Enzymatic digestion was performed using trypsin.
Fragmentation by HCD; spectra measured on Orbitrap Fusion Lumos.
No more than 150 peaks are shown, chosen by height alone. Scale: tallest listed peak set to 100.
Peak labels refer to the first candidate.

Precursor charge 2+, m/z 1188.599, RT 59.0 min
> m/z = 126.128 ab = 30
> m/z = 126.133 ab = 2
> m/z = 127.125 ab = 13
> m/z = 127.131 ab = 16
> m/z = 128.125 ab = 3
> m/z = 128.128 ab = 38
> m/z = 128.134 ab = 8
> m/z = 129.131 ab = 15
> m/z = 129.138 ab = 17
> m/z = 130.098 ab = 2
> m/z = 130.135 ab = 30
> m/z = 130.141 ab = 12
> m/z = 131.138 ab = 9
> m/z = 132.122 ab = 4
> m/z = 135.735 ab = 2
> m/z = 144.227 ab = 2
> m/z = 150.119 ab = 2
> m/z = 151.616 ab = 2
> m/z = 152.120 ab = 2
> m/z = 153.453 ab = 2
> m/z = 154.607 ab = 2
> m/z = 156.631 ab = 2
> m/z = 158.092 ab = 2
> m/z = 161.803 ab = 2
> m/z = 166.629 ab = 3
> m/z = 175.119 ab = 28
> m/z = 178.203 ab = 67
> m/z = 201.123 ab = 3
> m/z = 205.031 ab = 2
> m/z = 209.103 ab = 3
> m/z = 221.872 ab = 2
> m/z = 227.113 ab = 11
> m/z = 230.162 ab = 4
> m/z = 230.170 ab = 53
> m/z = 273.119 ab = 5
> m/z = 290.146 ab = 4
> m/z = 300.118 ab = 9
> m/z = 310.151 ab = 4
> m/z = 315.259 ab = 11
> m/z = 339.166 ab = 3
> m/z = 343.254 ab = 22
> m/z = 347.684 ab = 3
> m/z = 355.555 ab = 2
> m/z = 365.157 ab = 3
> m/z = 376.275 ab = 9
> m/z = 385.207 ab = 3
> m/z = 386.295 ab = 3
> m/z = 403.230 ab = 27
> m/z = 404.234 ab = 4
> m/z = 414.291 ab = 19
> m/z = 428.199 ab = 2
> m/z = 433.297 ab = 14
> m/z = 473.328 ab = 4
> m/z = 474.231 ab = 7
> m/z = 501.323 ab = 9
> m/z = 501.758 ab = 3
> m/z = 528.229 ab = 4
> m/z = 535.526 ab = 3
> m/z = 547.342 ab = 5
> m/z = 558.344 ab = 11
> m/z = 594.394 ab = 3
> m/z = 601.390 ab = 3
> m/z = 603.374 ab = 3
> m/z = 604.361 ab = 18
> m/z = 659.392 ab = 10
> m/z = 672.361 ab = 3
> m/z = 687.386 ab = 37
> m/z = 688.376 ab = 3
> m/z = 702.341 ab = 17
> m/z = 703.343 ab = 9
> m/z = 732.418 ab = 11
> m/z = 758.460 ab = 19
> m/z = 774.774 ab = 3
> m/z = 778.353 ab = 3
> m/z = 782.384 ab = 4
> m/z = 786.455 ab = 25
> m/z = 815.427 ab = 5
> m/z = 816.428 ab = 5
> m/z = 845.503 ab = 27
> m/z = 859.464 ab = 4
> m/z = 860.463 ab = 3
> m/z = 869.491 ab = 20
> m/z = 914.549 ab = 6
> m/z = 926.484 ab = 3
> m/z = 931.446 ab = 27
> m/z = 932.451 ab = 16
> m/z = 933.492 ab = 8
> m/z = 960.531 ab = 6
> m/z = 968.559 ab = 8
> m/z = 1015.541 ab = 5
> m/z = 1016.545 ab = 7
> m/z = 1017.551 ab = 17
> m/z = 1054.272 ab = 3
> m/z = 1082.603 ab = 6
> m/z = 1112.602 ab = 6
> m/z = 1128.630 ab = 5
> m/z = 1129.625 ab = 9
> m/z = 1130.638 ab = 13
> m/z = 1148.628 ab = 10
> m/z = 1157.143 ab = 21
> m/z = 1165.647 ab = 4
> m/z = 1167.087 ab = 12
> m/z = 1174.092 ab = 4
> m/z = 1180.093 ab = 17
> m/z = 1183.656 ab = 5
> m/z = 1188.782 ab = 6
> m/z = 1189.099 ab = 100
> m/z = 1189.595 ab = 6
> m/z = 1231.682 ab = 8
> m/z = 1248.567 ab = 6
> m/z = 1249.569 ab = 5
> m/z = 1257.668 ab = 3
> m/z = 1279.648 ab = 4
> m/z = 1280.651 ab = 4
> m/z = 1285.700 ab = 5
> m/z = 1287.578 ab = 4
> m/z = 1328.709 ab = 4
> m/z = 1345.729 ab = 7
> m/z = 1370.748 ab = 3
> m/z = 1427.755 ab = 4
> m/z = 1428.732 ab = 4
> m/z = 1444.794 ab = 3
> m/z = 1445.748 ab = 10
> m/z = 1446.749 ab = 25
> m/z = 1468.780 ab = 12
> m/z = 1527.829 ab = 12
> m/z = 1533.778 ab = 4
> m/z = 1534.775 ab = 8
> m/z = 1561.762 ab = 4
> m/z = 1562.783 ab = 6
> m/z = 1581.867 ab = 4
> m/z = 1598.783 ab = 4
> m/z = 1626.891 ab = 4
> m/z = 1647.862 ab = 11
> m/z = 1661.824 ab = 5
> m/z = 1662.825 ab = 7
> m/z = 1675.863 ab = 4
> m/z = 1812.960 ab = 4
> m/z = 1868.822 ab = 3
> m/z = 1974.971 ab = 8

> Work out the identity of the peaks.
{"128.128": "tag reporter", "126.128": "tag reporter", "130.135": "tag reporter", "175.119": "y1", "931.446": "b8", "403.230": "y3", "129.138": "tag reporter", "702.341": "y6", "1180.093": "precursor-NH3^2", "127.131": "tag reporter", "932.451": "b8 isotope", "129.131": "tag reporter", "127.125": "tag reporter", "130.141": "tag reporter", "227.113": "b2-NH3", "1445.748": "y13", "300.118": "internal-PSD", "703.343": "y6 isotope", "131.138": "tag reporter", "128.134": "tag reporter", "1662.825": "y15 isotope", "474.231": "b4", "1248.567": "b11", "1128.630": "y10", "815.427": "y7", "1249.569": "b11 isotope", "816.428": "y7 isotope", "1015.541": "y9", "1661.824": "y15", "273.119": "y2-NH3", "528.229": "internal-PSDID", "404.234": "y3 isotope", "290.146": "y2", "1428.732": "y13-NH3", "1533.778": "a14", "1561.762": "b14", "1257.668": "y11", "128.125": "tag reporter", "158.092": "y1-NH3", "126.133": "tag reporter"}

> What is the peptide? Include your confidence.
{"SRTEQLTDSTEISLLPSDIDR": 0.99}